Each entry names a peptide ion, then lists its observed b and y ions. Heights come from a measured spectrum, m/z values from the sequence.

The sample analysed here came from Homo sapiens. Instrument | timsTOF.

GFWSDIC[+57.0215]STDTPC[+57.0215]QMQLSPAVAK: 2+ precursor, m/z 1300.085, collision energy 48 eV
485.308 63 y5
572.340 23 y6
706.320 100 b6
944.523 33 y9
1054.430 43 b9
1270.505 38 b11
1329.665 67 y12
1655.646 70 b14

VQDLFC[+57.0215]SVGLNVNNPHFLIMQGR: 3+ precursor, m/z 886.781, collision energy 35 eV
343.161 40 b3
456.245 97 b4
501.271 91 y8 2+
549.797 53 y9 2+
603.314 45 b5
604.324 97 y5
606.819 100 y10 2+
763.344 68 b6
770.396 47 y13 2+
826.938 95 y14 2+
850.376 28 b7
855.449 51 y15 2+
864.476 49 y7
904.983 42 y16 2+
948.499 31 y17 2+
949.445 34 b8
971.467 53 b17 2+
1001.535 39 y8
1006.466 66 b9
1028.514 45 y18 2+
1102.049 45 y19 2+
1119.550 34 b10
1158.591 47 y20 2+
1212.631 58 y10
1216.104 61 y21 2+
1332.662 38 b12

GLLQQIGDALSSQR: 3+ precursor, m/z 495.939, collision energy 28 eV
390.210 28 y3
412.255 76 b4
477.242 100 y4
540.314 29 b5
590.326 69 y5
653.398 22 b6
661.363 42 y6
710.420 45 b7
776.390 45 y7
833.411 53 y8
896.484 40 b9
946.495 28 y9

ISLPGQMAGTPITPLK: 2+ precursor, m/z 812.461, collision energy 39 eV
314.207 72 b3
357.250 100 y3
458.297 41 y4
468.282 33 b5
596.340 60 b6
668.434 32 y6
727.381 97 b7
769.482 39 y7
798.418 17 b8
826.503 71 y8
897.540 91 y9
956.487 20 b10
1028.581 42 y10
1156.639 16 y11
1166.624 19 b12
1213.661 34 y12
1310.714 43 y13
1510.830 18 y15

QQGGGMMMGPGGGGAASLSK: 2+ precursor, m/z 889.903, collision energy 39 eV
234.145 54 y2
347.229 56 y3
371.167 60 b4
428.189 85 b5
434.261 76 y4
559.229 98 b6
633.357 100 y7
690.270 98 b7
690.378 65 y8
804.421 41 y10
821.310 53 b8
878.332 60 b9
901.474 46 y11
958.495 61 y12
1089.536 42 y13
1220.576 44 y14